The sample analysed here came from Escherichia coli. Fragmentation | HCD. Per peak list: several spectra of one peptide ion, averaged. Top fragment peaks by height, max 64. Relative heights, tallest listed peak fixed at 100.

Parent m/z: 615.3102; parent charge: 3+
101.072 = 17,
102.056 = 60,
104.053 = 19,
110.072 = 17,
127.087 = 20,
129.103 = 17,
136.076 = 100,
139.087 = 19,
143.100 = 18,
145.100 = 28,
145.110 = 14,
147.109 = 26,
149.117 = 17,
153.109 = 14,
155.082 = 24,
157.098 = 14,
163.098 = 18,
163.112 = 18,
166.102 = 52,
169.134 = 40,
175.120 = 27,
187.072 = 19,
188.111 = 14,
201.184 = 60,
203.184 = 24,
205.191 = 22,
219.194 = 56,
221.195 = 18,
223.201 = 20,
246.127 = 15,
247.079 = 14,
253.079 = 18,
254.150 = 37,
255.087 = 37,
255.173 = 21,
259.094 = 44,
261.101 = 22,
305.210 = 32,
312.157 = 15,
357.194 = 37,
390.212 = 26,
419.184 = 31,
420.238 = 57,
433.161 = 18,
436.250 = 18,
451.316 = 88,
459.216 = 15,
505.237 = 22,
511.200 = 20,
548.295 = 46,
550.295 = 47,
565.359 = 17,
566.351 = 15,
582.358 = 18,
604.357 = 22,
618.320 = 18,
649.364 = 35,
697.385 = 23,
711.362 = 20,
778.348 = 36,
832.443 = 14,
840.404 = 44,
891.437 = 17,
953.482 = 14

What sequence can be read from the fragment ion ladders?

The neutral mass calculated from the precursor m/z 615.3102 and charge 3+ is 1842.909 Da.

y series read C-terminus first; origin at water plus a proton (19.018):
y1 175.120: +156.102 = R
y3 390.212: +215.092 = possibly N + T, or Q + S (order not shown)
y4 505.237: +115.025 = D
y5 618.320: +113.083 = L/I
y 778.348: +160.028 = possibly C + G (order not shown)
y 891.437: +113.089 = L/I
How far from the last y ion to MH+? 952.48 = a gap (residues unknown)

b series from the N-terminal end, starting value H+ (1.007):
b1 420.238: +419.231 = D with the terminal +304.21
b2 548.295: +128.057 = Q
b3 711.362: +163.067 = Y
b4 840.404: +129.042 = E
b5 953.482: +113.078 = L/I

Partial sequence: (+304.21)-DQYELL[gap 160.028]LD[gap 215.092]R. Each L may be isoleucine.

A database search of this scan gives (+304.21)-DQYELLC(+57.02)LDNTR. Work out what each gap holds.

- C(+57.02): calculated 160.031, observed 160.028
- NT: calculated 215.091, observed 215.092
Whole peptide: calculated 1842.909 Da, measured 1842.909.

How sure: very high
Assignments: 136.076: immonium Y; 102.056: immonium E; 420.238: b1; 548.295: b2; 840.404: b4; 778.348: y6; 305.210: intact tag; 175.120: y1; 390.212: y3; 505.237: y4; 711.362: b3; 618.320: y5; 891.437: y7; 101.072: immonium Q; 953.482: b5